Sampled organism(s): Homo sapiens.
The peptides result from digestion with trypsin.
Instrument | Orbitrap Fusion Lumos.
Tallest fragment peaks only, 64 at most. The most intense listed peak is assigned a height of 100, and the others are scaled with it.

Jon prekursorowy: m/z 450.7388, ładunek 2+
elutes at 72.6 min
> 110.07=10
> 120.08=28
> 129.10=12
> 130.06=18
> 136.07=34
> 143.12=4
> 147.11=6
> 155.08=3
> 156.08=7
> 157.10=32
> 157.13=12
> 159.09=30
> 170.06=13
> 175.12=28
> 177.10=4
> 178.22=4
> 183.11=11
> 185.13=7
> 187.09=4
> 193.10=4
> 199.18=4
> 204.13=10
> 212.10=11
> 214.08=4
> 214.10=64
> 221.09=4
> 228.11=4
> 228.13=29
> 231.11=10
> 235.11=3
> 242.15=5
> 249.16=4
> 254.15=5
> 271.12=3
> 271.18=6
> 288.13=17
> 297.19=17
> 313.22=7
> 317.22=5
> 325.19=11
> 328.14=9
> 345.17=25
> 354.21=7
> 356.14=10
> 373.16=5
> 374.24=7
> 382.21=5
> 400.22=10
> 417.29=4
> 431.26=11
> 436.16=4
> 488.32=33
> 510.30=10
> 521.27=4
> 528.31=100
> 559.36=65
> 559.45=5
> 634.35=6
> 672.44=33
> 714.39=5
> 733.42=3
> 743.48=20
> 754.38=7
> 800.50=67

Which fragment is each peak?
147.11  y1
204.13  y2
317.22  y3
374.24  y4
431.26  y5
528.31  y6
714.39  y7
373.16  b2
129.10  y1-18
345.17  a2
212.10  PGG internal
325.19  PGGL internal
159.09  imm W

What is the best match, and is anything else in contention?
WWPGGLGK - 0.99
Another precursor seems to contribute: VGALASLIR, charge 2, m/z 450.29; its peaks: b2 157.10, y1 175.12, b3 228.13, y4 488.32, y5 559.36, y6 672.44, y7 743.48, y8 800.50